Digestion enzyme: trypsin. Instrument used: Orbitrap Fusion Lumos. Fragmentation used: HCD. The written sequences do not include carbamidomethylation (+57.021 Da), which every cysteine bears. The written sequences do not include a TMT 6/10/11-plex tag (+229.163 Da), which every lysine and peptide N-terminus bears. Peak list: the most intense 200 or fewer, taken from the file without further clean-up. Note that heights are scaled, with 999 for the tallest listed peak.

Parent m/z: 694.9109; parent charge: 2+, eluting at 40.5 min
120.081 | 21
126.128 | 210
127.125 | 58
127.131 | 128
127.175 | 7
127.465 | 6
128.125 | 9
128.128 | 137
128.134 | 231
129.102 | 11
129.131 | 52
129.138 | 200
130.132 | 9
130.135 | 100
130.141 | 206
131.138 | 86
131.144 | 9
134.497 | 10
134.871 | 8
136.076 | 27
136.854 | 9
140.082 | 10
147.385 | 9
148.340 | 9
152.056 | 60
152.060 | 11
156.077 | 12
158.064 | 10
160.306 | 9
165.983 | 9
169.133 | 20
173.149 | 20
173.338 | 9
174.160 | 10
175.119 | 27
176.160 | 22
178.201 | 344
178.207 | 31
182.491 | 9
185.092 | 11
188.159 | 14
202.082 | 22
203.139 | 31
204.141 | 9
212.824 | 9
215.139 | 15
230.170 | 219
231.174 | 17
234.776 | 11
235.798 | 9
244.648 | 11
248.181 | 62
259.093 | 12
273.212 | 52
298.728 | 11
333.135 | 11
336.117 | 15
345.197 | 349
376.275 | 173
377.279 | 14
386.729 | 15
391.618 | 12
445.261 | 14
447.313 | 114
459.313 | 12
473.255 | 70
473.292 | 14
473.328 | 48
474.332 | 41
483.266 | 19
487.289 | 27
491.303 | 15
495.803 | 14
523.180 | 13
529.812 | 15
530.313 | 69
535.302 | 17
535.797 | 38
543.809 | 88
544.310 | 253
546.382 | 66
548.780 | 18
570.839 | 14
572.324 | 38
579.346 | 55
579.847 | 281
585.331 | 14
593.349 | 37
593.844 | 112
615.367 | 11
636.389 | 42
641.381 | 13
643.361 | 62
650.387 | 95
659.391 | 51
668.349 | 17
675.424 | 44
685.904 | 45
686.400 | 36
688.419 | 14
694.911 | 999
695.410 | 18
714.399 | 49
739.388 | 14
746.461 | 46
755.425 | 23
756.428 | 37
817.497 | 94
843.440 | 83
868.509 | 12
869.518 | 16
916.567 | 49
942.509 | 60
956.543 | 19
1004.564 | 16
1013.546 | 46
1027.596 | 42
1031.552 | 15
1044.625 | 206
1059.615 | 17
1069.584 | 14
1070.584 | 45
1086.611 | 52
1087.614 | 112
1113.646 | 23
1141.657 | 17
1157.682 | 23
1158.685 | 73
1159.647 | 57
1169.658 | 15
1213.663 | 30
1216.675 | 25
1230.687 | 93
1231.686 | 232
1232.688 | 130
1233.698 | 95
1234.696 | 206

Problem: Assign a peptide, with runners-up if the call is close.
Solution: N(deam)QVAAEVAK
Chance of being right: 99%
Also possible: none close

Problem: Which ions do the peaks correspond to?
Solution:
126.128: reporter
127.125: reporter
127.131: reporter
128.125: reporter
128.128: reporter
128.134: reporter
129.131: reporter
129.138: reporter
130.132: reporter
130.135: reporter
130.141: reporter
131.138: reporter
131.144: reporter
230.170: tag ion
231.174: tag ion+i
345.197: b1
376.275: y1
377.279: y1+i
445.261: a2
447.313: y2
473.255: b2
546.382: y3
572.324: b3
615.367: a4
643.361: b4
675.424: y4
685.904: precursor-H2O²⁺
686.400: a5
694.911: precursor²⁺
695.410: precursor²⁺+i
714.399: b5
746.461: y5
817.497: y6
843.440: b6
916.567: y7
942.509: b7
1013.546: b8
1027.596: y8-NH3
1044.625: y8

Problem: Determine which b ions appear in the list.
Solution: b1, b2, b3, b4, b5, b6, b7 and b8.